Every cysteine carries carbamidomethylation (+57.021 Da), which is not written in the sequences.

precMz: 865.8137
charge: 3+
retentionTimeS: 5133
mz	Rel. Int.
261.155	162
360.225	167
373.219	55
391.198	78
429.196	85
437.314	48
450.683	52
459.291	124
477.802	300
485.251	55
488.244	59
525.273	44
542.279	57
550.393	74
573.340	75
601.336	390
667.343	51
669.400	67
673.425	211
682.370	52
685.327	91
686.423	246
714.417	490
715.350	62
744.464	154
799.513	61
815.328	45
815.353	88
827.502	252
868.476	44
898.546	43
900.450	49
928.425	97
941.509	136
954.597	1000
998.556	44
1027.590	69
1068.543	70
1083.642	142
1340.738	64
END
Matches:
1. GGYPLLIIAEDIEQEPLATLVVNK, 50%
2. GGYPLLILAEDIEQEPLATLVVNK, 50%
I/L variants: identical fragment masses.
Measured neutral mass: 2594.419 Da
Fragment assignments for the first candidate:
- 261.155: y2
- 360.225: y3
- 429.196: int(IAED)
- 437.314: int(PLLI)
- 459.291: y4
- 477.802: y9^2+
- 488.244: b5
- 550.393: int(PLLII)
- 573.340: a6
- 601.336: b6
- 673.425: y6
- 686.423: a7
- 714.417: b7
- 744.464: y7
- 827.502: b8
- 898.546: b9
- 941.509: y17^2+
- 954.597: y9
- 1027.590: b10
- 1083.642: y10
- 1340.738: y12

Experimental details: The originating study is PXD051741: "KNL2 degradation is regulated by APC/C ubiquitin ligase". Derived from Arabidopsis thaliana. Protein digestion was performed with trypsin. Acquisition was done on maXis.